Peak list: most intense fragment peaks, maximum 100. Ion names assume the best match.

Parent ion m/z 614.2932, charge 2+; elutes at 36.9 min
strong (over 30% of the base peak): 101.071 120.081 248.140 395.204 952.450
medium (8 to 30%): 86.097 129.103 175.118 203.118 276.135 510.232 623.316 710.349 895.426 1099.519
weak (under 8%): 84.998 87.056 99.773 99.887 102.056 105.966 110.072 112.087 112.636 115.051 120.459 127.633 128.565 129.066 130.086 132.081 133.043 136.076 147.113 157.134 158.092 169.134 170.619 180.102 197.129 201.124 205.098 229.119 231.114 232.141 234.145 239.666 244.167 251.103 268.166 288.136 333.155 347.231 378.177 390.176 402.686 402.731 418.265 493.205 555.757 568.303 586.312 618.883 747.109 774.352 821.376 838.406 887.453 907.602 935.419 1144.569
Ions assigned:
immonium L/I: 86.097
internal-GG-28: 87.056
a1: 101.071
immonium R-17: 112.087
internal-GG: 115.051
immonium F: 120.081
b1: 129.066
immonium Y: 136.076
y1-17: 158.092
y1: 175.118
internal-SI: 201.124
internal-FG: 205.098
internal-ID: 229.119
y2: 232.141
a2: 248.140
b2: 276.135
b3: 333.155
y3-17: 378.177
b4: 390.176
y3: 395.204
y4-17: 493.205
y4: 510.232
y5: 623.316
y6: 710.349
y7-17: 821.376
y7: 838.406
y8: 895.426
y9-17: 935.419
y9: 952.450
y10: 1099.519
ID: [Carbamidomethyl]-AFGGQSIDYGR
Estimated confidence: 90%
Calculated monoisotopic mass: 1226.5680 Da; Matched intensity: 79%; Cleavages seen: 10 of 10; Protein match: Succinate dehydrogenase [ubiquinone] flavoprotein subunit, mitochondrial (G4LY63); Position in protein: 155-165; Taxon: Schistosoma mansoni; Precursor neutral mass: 1226.572 Da; Order not shown by the fragments: none

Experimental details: In terms of species, the sample is from Schistosoma mansoni. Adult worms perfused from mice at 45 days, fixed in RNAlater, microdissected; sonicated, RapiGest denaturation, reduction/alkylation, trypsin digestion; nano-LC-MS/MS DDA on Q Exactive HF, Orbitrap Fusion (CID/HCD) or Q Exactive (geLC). Sample details: material: esophageal fragment; time: adult, 45 days after mouse infection. Proteolysis: trypsin.